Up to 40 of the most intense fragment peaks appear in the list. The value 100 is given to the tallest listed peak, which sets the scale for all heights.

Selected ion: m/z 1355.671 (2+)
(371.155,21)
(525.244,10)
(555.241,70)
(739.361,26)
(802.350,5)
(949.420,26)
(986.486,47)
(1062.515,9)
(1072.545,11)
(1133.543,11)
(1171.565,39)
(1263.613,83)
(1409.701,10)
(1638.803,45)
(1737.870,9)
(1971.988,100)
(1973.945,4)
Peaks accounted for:
- 525.244: y4
- 802.350: y6
- 949.420: y7
- 1062.515: y8
- 1133.543: y9
- 1409.701: y11
- 1638.803: y14
- 1737.870: y15
- 1971.988: y17
- 986.486: y17^2
- 1171.565: y21^2
- 1263.613: y23^2
- 739.361: b8
- 1072.545: b11
- 371.155: int PTGD
- 555.241: int PSPTGD
Call: IAPSPTGDPHVGTAYIALFNYC[Carbamidomethyl]FAK
Match confidence: strong
Other possibilities: none close
Modified residues: carbamidomethylation on C22 | Formula: C126H184N30O35S | Theoretical neutral mass: 2709.3261 Da | Protein match: Glutamate--tRNA ligase (gltX, Q88LF6) | Protein positions: 8-32

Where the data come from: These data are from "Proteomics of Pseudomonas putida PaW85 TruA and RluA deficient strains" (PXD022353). The specimen is from Pseudomonas putida KT2440. Sample conditions: strain: PaW85 (KT2440 isogenic); material: whole cells; genotype: truA deletion; medium: M9 glucose + casamino acids; time: mid-log phase. The peptides come from proteins digested with trypsin. Data were collected on LTQ Orbitrap XL.